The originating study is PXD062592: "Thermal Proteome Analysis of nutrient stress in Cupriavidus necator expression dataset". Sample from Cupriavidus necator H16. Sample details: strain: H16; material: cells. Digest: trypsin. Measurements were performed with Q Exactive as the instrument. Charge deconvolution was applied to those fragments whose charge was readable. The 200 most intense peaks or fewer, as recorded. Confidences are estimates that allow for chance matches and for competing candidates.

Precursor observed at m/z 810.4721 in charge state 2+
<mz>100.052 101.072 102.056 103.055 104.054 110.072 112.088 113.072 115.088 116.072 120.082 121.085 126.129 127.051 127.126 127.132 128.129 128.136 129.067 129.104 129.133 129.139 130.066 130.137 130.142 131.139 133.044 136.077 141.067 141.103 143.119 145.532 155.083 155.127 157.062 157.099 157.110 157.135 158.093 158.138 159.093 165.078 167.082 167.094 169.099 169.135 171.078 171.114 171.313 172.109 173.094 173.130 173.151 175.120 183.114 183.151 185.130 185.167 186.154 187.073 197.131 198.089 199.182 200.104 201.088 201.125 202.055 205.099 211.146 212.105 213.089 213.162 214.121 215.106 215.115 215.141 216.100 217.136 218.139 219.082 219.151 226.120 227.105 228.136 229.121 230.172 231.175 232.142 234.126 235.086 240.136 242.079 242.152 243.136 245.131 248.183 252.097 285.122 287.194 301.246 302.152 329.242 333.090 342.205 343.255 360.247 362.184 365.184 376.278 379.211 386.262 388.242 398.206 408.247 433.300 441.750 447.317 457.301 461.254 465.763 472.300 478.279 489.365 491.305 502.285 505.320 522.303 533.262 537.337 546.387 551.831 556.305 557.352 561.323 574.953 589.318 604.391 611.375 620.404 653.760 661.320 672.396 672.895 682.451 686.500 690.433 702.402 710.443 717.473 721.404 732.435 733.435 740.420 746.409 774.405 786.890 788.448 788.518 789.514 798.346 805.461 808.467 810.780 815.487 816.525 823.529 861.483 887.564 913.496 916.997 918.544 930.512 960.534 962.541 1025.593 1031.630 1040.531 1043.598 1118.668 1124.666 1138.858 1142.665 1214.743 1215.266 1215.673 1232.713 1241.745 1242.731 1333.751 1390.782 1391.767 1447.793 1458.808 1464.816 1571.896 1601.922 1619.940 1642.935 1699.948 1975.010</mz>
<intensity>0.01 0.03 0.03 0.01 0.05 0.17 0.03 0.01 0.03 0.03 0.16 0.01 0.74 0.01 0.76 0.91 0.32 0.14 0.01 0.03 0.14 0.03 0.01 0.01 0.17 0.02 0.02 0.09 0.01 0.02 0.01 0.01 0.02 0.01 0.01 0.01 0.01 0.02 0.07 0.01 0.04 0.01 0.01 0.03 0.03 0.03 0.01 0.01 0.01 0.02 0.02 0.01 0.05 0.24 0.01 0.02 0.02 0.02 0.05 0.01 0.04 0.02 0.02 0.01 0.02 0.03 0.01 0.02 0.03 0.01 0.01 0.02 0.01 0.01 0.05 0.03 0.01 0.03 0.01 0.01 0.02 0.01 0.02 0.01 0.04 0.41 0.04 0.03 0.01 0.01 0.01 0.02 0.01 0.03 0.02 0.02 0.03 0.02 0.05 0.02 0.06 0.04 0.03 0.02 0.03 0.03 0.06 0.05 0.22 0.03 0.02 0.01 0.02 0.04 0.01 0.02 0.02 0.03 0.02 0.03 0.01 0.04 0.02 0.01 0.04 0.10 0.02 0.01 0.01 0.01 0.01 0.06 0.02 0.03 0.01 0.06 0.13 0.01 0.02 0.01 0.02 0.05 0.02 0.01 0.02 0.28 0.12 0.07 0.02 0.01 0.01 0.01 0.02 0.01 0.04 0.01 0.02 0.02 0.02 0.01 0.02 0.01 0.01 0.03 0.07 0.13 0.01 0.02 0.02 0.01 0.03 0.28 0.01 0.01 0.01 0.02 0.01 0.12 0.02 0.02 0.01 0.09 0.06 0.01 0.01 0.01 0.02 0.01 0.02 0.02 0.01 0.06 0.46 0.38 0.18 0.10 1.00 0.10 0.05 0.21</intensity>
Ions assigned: 175.120 y(1), 232.142 y(2), 379.211 y(3), 478.279 y(4), 690.433 y(6), 805.461 y(7), 918.544 y(8), 1031.630 y(9), 1118.668 y(10), 1232.713 y(11), 1333.751 y(12), 287.194 b(1), 388.242 b(2), 502.285 b(3), 589.318 b(4), 702.402 b(5), 815.487 b(6), 930.512 b(7), 1043.598 b(8), 1142.665 b(9), 1241.745 b(10), 157.110 y(1)-H2O, 158.093 y(1)-NH3, 215.115 y(2)-NH3, 362.184 y(3)-NH3, 461.254 y(4)-NH3, 1215.673 y(11)-NH3, 913.496 b(7)-NH3, 1025.593 b(8)-H2O, 1124.666 b(9)-H2O, 360.247 a(2), 561.323 a(4), 1619.940 precursor, 342.205 int LLD, 112.088 imm. R-NH3, 120.082 imm. F, 230.172 intact tag, 126.129 reporter ion, 127.126 reporter ion, 127.132 reporter ion, 128.129 reporter ion, 128.136 reporter ion, 129.133 reporter ion, 129.139 reporter ion, 130.137 reporter ion, 130.142 reporter ion, 131.139 reporter ion, 121.085 imm. F iso1, 231.175 intact tag iso1
Peptide: [TMT6plex]-GTNSLLDLVVFGR [almost certain, 99%]
Modified residues: a TMT 6/10/11-plex tag on the N-terminus
Theoretical neutral mass: 1618.9245 Da
Bond coverage: 12 of 12
Protein match: Succinate dehydrogenase flavoprotein subunit (sdhA, Q0K8F9)
Residues: 405-417
Measured neutral mass: 1618.930 Da
Specificity: one end was not made by the enzyme
Stretches of unproven order: none